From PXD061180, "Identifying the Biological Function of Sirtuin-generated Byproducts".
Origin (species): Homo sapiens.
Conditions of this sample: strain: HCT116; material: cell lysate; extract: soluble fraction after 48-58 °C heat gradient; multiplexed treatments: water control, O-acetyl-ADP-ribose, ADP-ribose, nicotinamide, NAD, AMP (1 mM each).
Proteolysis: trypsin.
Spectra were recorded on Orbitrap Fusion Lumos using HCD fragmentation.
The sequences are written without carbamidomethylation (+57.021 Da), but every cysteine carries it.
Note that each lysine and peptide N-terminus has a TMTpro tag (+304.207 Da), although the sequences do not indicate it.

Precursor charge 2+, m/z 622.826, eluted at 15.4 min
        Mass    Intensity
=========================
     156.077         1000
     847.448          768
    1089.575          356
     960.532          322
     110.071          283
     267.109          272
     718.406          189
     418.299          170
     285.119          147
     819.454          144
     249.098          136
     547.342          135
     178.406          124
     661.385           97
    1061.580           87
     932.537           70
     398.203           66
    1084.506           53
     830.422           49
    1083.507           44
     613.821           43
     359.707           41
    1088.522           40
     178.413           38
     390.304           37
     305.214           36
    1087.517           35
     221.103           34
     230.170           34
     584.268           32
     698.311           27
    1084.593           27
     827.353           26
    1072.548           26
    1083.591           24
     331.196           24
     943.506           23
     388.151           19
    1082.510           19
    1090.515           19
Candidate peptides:
#1 LENGELEH: 99%
Explained intensity: 86%
Bond coverage: 7 of 7
Observed mass: 1243.637 Da
Termini: one end was not made by the enzyme
Identified fragments: immonium H 110.071; y1 156.077; y2-H2O 267.109; y2 285.119; whole tag 305.214; a1 390.304; y3 398.203; b1 418.299; b2 547.342; y5 584.268; prec-H2O++ 613.821; b3 661.385; y6 698.311; b4 718.406; a5 819.454; y7 827.353; b5-NH3 830.422; b5 847.448; a6 932.537; b6-NH3 943.506; b6 960.532; a7 1061.580; b7-NH3 1072.548; b7 1089.575